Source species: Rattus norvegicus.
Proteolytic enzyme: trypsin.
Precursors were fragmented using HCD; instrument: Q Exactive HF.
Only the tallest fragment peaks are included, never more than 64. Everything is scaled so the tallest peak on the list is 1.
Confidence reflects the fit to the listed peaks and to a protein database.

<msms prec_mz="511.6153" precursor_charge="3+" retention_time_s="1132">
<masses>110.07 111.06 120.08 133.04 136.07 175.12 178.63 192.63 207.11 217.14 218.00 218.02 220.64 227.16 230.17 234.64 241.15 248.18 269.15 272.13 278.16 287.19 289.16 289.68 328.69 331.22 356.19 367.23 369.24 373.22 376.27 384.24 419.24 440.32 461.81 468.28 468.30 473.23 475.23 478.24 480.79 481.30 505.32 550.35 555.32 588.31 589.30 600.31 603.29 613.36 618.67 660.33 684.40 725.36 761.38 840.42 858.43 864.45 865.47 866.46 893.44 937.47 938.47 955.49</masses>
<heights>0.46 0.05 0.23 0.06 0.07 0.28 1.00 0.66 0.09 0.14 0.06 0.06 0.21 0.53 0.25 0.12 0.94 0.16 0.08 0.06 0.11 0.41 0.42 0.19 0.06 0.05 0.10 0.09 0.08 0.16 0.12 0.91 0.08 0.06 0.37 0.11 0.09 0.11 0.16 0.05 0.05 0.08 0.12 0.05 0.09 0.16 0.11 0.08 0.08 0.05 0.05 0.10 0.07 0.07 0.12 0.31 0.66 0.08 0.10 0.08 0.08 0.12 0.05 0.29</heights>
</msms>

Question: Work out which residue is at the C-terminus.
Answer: Arginine [R].

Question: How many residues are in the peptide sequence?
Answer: 13 residues in total.

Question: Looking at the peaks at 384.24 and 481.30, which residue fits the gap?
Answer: That is a gap of 97.06, so it matches proline (P) (residue mass 97.05).

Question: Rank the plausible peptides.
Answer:
1. [+229.1629]-GPPPPPTASEPTR | 0.99

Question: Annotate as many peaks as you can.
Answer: y1+ (175.12) | tag ion (230.17) | b1+ (287.19) | y3-NH3+ (356.19) | y3+ (373.22) | b2+ (384.24) | y9++ (478.24) | b3+ (481.30) | y5+ (589.30) | y6+ (660.33) | y7+ (761.38) | y8-H2O+ (840.42) | y8+ (858.43) | y9-H2O+ (937.47) | y9-NH3+ (938.47) | y9+ (955.49)

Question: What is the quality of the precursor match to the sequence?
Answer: The theoretical m/z is 511.6139, which gives an error of +2.8 ppm.